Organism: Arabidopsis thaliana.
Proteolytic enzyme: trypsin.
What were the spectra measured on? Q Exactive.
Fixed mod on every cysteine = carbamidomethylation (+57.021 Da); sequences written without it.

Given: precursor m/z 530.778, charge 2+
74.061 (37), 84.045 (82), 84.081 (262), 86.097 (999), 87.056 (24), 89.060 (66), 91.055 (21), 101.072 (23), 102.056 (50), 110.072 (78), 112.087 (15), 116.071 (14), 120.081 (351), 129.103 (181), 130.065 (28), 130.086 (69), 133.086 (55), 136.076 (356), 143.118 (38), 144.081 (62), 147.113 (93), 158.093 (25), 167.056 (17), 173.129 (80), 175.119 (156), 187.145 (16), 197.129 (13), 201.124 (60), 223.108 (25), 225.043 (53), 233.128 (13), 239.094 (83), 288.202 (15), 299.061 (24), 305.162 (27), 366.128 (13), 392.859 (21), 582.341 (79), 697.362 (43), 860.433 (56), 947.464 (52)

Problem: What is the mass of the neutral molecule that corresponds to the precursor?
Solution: 1059.541 Da [(m/z − 1.00728) × 2].

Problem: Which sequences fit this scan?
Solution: LSYDLFFR (almost certain, 99%)

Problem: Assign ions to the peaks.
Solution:
86.097 immonium L/I
112.087 immonium R-NH3
120.081 immonium F
136.076 immonium Y
158.093 y1-NH3
173.129 a2
175.119 y1
201.124 b2
305.162 y2-NH3
366.128 int. SYD
582.341 y4
697.362 y5
860.433 y6
947.464 y7

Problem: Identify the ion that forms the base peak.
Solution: That's immonium L/I at m/z 86.097, in other words the immonium ion of leucine or isoleucine.

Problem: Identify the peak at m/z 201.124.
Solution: Peak m/z 201.124 -> b2: the first 2 residues (LS), charge 1+.